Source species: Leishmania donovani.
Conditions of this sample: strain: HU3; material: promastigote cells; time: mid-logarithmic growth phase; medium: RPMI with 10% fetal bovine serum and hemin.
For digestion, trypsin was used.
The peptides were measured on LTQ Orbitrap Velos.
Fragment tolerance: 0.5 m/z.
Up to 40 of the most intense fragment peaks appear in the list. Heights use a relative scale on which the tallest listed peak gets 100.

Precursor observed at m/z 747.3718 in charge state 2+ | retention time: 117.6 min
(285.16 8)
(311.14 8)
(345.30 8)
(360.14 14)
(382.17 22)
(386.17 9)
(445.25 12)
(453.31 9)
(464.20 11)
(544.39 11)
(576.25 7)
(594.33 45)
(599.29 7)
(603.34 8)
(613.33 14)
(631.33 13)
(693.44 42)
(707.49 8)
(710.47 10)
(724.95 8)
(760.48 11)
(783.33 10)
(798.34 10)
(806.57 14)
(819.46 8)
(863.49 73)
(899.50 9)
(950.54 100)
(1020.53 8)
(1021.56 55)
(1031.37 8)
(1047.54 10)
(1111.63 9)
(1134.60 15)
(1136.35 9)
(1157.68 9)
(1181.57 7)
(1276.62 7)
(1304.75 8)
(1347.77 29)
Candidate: AGAC(cam)LASGIVMC(cam)GVK
Conf.: very high, 99%
PTMs: carbamidomethylation on C4 and carbamidomethylation on C12; Molecular formula: C61H108N18O19S3; Explained intensity: 68%; Backbone bonds with an ion: 8 of 14; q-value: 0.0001
Peaks accounted for:
* 285.16 = y3-H2O+
* 360.14 = b4+
* 445.25 = a5+ or y4-H2O+
* 544.39 = b6+
* 576.25 = y5-H2O+
* 594.33 = y5+
* 603.34 = a7+
* 613.33 = b7-H2O+
* 631.33 = b7+
* 693.44 = y6+
* 806.57 = y7+
* 863.49 = y8+
* 950.54 = y9+
* 1021.56 = y10+
* 1134.60 = y11+
* 1276.62 = y12-H2O+
* 1347.77 = b14+